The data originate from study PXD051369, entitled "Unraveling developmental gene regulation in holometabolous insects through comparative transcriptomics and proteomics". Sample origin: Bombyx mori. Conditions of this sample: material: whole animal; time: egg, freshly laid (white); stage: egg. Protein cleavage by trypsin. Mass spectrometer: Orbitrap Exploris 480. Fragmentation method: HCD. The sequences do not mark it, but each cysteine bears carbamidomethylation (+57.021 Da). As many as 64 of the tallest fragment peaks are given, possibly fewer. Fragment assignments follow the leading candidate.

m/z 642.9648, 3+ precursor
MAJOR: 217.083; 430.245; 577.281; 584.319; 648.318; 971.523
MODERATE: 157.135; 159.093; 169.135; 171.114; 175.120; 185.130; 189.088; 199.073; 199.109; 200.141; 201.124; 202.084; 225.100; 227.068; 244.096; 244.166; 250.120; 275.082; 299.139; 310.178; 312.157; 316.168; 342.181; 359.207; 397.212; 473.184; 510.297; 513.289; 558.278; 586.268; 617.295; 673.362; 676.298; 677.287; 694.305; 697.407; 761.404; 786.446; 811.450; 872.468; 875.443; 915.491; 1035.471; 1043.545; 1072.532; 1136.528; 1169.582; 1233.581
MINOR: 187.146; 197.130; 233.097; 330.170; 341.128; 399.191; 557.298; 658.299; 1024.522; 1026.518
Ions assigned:
y1	175.120
y3	359.207
y4	430.245
y5	577.281
y6	648.318
y7	761.404
y8	875.443
y9	1035.471
y10	1136.528
y11	1233.581
y11^2	617.295
b2	217.083
b3	330.170
b6	694.305
y3-NH3	342.181
y6-CH4SO	584.319
y7-CH4SO	697.407
y8-CH4SO	811.450
y10-CH4SO	1072.532
y11-CH4SO	1169.582
b2-H2O	199.073
b3-H2O	312.157
b4-H2O	399.191
b6-H2O	676.298
b6-NH3	677.287
a2	189.088
internal IA-CO	157.135
internal PT-CO	171.114
internal IA	185.130
internal PT	199.109
internal LS	201.124
internal SN	202.084
internal CN	275.082
internal PTCN	473.184
internal PTCNI	586.268
Peptide: DTLSNYPTCNIAM(+15.99)APSR, probability 99%
PTMs: oxidation on M13; Elemental formula: C79H127N23O29S2; Calculated mass: 1925.8611 Da; Precursor mass error: +5.9 ppm; Explained intensity: 67%; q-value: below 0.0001; Source protein: Transferrin (692564, O97158); Position in protein: 588-604; Species: Bombyx mori; Observed mass: 1925.873 Da
Likely co-fragmented peptide: DQQEIYISYK [z=2] - b2 244.096, y2 310.178, y3 397.212, y4 510.297, y5 673.362, y6 786.446, y7 915.491, y8 1043.545